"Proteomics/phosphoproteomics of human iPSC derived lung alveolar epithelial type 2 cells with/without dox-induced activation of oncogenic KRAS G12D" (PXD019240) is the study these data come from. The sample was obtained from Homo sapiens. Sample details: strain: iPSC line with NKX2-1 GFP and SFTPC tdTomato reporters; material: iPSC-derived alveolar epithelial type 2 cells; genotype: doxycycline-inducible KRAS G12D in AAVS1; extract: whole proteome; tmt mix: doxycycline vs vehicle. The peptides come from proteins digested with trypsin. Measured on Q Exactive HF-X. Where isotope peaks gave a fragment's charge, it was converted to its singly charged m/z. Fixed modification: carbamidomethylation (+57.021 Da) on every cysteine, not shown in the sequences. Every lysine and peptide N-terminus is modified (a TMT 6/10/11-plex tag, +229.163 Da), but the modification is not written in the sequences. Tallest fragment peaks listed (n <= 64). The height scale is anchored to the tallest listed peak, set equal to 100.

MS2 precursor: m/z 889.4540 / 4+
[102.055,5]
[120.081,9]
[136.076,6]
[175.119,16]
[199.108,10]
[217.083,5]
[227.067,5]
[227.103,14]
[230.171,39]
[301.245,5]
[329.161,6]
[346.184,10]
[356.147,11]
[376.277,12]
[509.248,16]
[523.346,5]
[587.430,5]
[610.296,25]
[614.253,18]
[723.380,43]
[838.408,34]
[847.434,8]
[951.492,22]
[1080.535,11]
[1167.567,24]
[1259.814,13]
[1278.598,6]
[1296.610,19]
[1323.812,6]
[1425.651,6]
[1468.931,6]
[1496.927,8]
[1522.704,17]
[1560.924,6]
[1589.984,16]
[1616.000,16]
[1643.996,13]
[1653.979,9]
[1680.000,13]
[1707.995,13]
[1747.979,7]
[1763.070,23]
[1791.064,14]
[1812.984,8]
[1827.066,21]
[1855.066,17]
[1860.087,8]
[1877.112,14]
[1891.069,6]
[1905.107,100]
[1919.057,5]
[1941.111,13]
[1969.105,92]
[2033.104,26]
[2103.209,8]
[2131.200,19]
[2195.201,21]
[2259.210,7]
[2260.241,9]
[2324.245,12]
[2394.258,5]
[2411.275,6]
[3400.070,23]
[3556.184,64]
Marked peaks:
102.055: imm. E
120.081: imm. F
136.076: imm. Y
175.119: y1
230.171: tag ion
329.161: y3-NH3
346.184: y3
356.147: PEE internal
509.248: y4
610.296: y5
723.380: y6
838.408: y7
951.492: y8
1080.535: y9
1167.567: y10
1259.814: b5-CH4SO
1278.598: y11-H2O
1296.610: y11
1323.812: b5
1425.651: y12
1522.704: y13
1560.924: b8-CH4SO
1707.995: b9-CH4SO
1855.066: b10-CH4SO
1891.069: a10
1919.057: b10
1969.105: b11-CH4SO
2033.104: b11
2195.201: b13-CH4SO
2259.210: b13
2324.245: b14-CH4SO
2411.275: b15-CH4SO
Plausible peptides:
* MM(+15.99)TKKPGM(+15.99)FFNPEESELDLTYGNR, 0.55
* M(+15.99)MTKKPGM(+15.99)FFNPEESELDLTYGNR, 0.35
From protein: Glucose-6-phosphate 1-dehydrogenase (G6PD, P11413)
Protein positions: 404-427
Organism: Homo sapiens